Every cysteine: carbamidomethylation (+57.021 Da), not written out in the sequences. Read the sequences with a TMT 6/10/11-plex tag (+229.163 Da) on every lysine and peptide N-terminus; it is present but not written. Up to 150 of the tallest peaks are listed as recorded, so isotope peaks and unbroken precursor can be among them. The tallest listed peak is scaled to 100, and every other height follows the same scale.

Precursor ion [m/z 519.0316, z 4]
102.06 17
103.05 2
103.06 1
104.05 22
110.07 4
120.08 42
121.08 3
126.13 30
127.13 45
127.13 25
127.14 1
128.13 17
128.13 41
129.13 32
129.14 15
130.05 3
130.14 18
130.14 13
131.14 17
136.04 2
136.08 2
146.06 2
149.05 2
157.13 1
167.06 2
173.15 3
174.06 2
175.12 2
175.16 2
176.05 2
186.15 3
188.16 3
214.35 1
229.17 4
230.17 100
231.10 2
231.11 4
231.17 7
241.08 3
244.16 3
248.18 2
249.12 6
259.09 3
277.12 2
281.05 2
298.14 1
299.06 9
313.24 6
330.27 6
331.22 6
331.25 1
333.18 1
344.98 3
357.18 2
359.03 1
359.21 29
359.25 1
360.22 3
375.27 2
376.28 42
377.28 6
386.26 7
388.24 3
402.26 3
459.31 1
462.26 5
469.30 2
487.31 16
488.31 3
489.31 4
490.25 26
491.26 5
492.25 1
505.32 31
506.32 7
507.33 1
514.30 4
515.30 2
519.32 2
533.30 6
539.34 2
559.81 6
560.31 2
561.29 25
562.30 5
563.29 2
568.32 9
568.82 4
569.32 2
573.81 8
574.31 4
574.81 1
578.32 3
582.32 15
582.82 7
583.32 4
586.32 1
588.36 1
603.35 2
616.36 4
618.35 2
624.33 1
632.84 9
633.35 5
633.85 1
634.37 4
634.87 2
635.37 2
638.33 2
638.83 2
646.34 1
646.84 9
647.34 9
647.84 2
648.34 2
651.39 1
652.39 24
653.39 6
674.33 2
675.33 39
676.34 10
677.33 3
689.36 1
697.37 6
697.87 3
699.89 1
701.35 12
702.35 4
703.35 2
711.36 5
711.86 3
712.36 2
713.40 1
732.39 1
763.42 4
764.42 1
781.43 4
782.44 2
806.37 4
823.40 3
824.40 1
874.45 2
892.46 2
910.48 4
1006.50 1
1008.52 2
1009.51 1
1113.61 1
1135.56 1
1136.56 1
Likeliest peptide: EMANMKEEFEK
ID confidence: very strong
Competing matches: nothing close
Formula: C82[13C]12H152N17[15N]3O27S2 | Matched intensity: 82% | Bond coverage: 10 of 10 | Precursor neutral mass: 2072.097 Da
Assignments:
y1 376.28
y2 505.32
y3 652.39
y4 781.43
y5 910.48
y6^2 634.37
y7^2 699.89
b1 359.21
b2 490.25
b3 561.29
b4 675.33
b5 806.37
b6^2 582.32
b7^2 646.84
b8^2 711.36
y1-NH3 359.25
y2-H2O 487.31
y2-H2O^2 244.16
y4-H2O 763.42
y5-H2O 892.46
b6-NH3^2 573.81
b7-NH3^2 638.33
a1 331.22
a2 462.26
a3 533.30
a4 647.34
internal EE-CO 231.10
internal EE-H2O 241.08
internal EF-CO 249.12
internal EE 259.09
internal EF 277.12
internal MK 489.31
internal NMK 603.35
internal KEE 616.36
internal MKE 618.35
internal NMKE 732.39
imm(E) 102.06
imm(M) 104.05
imm(F) 120.08
whole tag 230.17
reporter ion 126.13
reporter ion 127.13
reporter ion 127.13
reporter ion 127.14
reporter ion 128.13
reporter ion 128.13
reporter ion 129.13
reporter ion 129.14
reporter ion 130.14
reporter ion 130.14
reporter ion 131.14
imm(E) isotope 103.06
imm(F) isotope 121.08
whole tag isotope 231.17
b1 isotope 360.22
y1 isotope 377.28
y2-H2O isotope 488.31
b2 isotope 491.26
y2 isotope 506.32
y2 2nd isotope 507.33
b3 isotope 562.30
b3 2nd isotope 563.29
b6-NH3^2 isotope 574.31
b6-NH3^2 2nd isotope 574.81
b6^2 isotope 582.82
b6^2 2nd isotope 583.32
y6^2 isotope 634.87
y6^2 2nd isotope 635.37
b7-NH3^2 isotope 638.83
a4 isotope 648.34
y3 isotope 653.39
b4 isotope 676.34
b8^2 isotope 711.86
b8^2 2nd isotope 712.36
y4-H2O isotope 764.42
y4 isotope 782.44

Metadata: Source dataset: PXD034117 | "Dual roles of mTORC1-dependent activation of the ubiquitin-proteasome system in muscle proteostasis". Organism(s): Mus musculus. Conditions of this sample: material: skeletal muscle. The proteins underwent trypsin digestion. The mass spectrometer was Q Exactive HF.